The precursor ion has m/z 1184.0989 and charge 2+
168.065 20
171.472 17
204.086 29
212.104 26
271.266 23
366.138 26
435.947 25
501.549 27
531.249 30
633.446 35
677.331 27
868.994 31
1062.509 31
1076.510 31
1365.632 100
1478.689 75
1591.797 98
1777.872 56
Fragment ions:
y13: 1365.63
y15: 1591.80
y14: 1478.69
y17: 1777.87
y10: 1062.51
y20-17(2+): 1076.51
b6: 677.33
Match: TPFMLSVLLTSDEEGPGIFGTR
Estimated probability: 90%
Formula: C106H167N25O34S
Calculated mass: 2366.1828 Da
Error: +0.2 ppm
Matched intensity: 59%
Precursor neutral mass: 2366.183 Da

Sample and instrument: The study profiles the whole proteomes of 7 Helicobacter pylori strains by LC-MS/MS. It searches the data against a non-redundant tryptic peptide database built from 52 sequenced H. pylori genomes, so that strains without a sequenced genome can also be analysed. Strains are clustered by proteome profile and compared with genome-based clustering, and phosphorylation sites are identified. Recorded for this sample: organism: Helicobacter pylori. Enzyme used for proteolysis: trypsin.